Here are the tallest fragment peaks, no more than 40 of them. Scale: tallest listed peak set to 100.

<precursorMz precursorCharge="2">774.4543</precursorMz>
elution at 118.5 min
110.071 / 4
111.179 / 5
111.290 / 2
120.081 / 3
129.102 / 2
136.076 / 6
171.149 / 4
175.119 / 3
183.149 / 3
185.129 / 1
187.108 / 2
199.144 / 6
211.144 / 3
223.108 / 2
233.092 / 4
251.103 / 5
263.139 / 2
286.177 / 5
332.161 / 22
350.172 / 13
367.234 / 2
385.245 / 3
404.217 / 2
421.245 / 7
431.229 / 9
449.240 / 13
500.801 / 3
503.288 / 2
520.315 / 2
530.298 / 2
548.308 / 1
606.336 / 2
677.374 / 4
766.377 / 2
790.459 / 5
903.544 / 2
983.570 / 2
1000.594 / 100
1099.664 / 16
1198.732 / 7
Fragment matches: no ion series assigned
Suggested sequence: none found

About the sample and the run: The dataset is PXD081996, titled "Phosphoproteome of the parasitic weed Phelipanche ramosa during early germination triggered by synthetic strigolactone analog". The study examines protein phosphorylation changes in conditioned seeds of the root parasitic weed branched broomrape during early germination induced by the synthetic strigolactone analog rac-GR24. Conditioned seeds were treated with GR24 or water for 30 min and 6 h, and peptides before and after phosphopeptide enrichment were profiled. Only one run is deposited here. The sample: organism: Phelipanche ramosa; material: seeds. Peptides were generated by digestion with trypsin. Fragment spectra were generated by HCD and measured on Orbitrap Exploris 240.